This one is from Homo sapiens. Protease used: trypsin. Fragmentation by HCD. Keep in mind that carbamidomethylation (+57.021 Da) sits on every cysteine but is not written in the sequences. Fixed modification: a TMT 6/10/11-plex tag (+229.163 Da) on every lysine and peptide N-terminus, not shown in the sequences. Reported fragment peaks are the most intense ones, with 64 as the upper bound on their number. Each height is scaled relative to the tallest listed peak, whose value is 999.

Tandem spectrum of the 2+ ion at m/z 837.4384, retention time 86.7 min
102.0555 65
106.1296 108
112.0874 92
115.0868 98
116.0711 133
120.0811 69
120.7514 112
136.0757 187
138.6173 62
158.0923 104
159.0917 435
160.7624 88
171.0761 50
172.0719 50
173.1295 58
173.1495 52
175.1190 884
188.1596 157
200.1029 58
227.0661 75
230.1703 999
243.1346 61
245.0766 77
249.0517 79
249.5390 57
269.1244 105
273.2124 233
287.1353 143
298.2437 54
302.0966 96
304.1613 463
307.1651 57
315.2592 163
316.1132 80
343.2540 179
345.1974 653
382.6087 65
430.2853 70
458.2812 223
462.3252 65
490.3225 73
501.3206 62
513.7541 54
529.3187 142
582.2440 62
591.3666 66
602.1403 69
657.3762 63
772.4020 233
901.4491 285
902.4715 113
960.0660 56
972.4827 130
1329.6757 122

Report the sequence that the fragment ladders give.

Precursor: m/z 837.4384; charge: 2+; neutral mass: 1672.862 Da.

The y series goes from the C-terminus, and its starting value is water plus a proton (19.018):
y1 175.1190: +156.1012 = R
y2 304.1613: +129.0423 = E
y? 902.4715: +598.3102 = an open gap
y? 1329.6757: +427.2042 = an open gap
End of the y ladder to MH+: 344.19 = D with the terminal +229.16

b series, N-terminal residue first, counted from a proton (1.007):
b1 345.1974: +344.1901 = D with the terminal +229.16
b2 458.2812: +113.0838 = L/I
b3 529.3187: +71.0375 = A
b4 657.3762: +128.0575 = Q
b5 772.4020: +115.0258 = D
b6 901.4491: +129.0471 = E
b7 972.4827: +71.0336 = A

Joining the ladders at b 972.4827 and y 304.1613: 398.23 = an open gap

From these steps alone: DLAQDEA[gap 398.23]ER. L = Leu or Ile.

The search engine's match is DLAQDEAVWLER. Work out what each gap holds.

The gap of 398.23 is VWL, calculated 398.232.
Total: 1672.862 Da calculated, 1672.862 Da from the precursor.

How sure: high
Interpreted peaks: 102.06 = immonium E | 112.09 = immonium R-NH3 | 158.09 = y1-NH3 | 159.09 = immonium W | 175.12 = y1 | 200.10 = int(AQ) | 227.07 = int(DE-H2O) | 230.17 = whole tag | 243.13 = int(LE) | 245.08 = int(DE) | 287.14 = y2-NH3 | 304.16 = y2 | 316.11 = int(DEA) | 345.20 = b1 | 430.29 = a2 | 458.28 = b2 | 501.32 = a3 | 529.32 = b3 | 657.38 = b4 | 772.40 = b5 | 901.45 = b6 | 902.47 = y7 | 972.48 = b7 | 1329.68 = y11